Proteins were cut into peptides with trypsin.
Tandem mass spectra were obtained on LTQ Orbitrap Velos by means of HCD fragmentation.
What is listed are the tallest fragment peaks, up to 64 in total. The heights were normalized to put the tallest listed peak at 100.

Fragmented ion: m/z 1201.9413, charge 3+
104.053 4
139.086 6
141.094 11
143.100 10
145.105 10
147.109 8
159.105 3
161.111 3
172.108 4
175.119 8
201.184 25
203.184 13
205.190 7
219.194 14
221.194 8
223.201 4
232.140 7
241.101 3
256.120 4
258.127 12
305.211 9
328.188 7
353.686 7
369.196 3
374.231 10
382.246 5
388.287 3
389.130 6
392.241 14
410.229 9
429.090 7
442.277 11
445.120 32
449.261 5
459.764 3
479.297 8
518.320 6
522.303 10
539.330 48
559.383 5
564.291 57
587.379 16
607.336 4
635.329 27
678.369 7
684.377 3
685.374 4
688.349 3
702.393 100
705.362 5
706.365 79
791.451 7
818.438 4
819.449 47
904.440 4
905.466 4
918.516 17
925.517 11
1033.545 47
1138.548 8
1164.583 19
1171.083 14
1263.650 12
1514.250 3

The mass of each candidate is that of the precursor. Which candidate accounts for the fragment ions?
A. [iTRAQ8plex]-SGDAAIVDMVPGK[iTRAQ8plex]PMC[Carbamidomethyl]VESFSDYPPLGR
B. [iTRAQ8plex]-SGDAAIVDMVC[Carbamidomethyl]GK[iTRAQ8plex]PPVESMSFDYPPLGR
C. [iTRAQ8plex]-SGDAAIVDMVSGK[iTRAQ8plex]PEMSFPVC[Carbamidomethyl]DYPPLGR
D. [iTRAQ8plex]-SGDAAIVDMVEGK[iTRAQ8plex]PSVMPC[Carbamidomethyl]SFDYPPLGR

A: [iTRAQ8plex]-SGDAAIVDMVPGK[iTRAQ8plex]PMC[Carbamidomethyl]VESFSDYPPLGR. How many b and y ions does each candidate match? 19 for A, 16 for B, 16 for C and 16 for D.

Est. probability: 99%
Annotation:
immonium M: 104.053
y1: 175.119
y2: 232.140
intact tag: 305.211
internal IVD: 328.188
internal PMC[Carbamidomethyl]: 389.130
b1: 392.241
y4: 442.277
b2: 449.261
y5-NH3: 522.303
y5: 539.330
b3: 564.291
internal PGK[iTRAQ8plex]: 587.379
a4: 607.336
b4: 635.329
a5: 678.369
b5-H2O: 688.349
y6: 702.393
b5: 706.365
a6: 791.451
b6: 819.449
y8: 904.440
b7: 918.516
b13^2: 925.517
b8: 1033.545
y10: 1138.548
b9: 1164.583
y18^2: 1171.083
b10: 1263.650